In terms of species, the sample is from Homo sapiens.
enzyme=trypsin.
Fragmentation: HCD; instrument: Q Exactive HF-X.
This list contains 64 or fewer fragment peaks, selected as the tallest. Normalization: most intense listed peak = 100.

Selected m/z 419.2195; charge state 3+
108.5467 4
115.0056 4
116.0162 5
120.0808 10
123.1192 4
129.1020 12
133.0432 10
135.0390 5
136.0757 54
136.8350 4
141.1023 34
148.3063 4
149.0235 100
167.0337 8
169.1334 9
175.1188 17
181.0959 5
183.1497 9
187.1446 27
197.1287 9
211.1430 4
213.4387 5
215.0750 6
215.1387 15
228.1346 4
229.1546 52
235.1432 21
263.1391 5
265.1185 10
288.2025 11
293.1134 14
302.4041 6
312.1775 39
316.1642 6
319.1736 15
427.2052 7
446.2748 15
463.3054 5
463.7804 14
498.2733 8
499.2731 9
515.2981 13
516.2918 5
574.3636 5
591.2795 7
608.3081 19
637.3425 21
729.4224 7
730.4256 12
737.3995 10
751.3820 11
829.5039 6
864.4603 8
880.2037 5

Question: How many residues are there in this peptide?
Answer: 10 residues.

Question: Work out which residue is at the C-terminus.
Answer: It is arginine (R).

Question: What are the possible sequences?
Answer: VYELNPLDHR
Assignment confidence: 0.99
Could also be: n/a

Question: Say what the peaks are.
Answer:
136.0757  imm. Y
175.1188  y1
235.1432  a2
263.1391  b2
312.1775  y2
319.1736  y5 2+
427.2052  y3
637.3425  y5
751.3820  y6
864.4603  y7